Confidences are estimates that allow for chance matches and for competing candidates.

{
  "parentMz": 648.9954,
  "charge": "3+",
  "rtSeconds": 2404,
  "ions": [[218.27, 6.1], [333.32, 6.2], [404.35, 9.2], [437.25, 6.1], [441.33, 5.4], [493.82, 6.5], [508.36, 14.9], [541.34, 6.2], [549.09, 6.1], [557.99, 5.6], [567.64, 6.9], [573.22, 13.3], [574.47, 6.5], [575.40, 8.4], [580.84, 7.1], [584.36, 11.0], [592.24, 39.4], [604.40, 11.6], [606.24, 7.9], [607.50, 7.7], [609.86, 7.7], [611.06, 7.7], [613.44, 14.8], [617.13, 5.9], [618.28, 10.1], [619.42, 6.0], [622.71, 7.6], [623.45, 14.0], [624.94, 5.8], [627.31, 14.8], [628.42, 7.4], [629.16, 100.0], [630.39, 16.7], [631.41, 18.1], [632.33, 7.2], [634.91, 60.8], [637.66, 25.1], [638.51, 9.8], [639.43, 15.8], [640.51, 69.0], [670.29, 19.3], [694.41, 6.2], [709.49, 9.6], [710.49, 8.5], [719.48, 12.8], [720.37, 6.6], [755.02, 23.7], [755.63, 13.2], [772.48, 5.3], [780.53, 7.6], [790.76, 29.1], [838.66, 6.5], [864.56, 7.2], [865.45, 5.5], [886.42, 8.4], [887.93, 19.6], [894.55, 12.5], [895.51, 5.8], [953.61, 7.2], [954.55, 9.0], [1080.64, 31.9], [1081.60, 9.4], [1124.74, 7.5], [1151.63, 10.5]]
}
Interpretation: (carb)-QGHAADLQAETAAHNIVR (80%)
Labelled peaks: y6 = 709.49 | y7 = 780.53 | y8^2+ = 441.33 | y10^2+ = 541.34 | y13^2+ = 719.48 | y14^2+ = 755.02 | y15^2+ = 790.76 | y16^3+ = 573.22 | y17^2+ = 887.93 | y17^3+ = 592.24 | b4 = 437.25 | b5 = 508.36 | b6 = 623.45 | b17^2+ = 886.42 | b6-17 = 606.24 | b12-18^2+ = 609.86

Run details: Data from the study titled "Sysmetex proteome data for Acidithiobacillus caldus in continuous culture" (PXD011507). The sample was prepared from Acidithiobacillus caldus. The sample: strain: DSM 8584; genome: GCF_000175575.2; setting: axenic continuous culture, 38 °C; medium: Mackintosh basal salt medium with 5 mM potassium tetrathionate, pH 2.0. Protein cleavage by trypsin. Fragmentation was carried out by CID, with LTQ Orbitrap Elite as the instrument. Fragment m/z values are accurate only to about 0.5.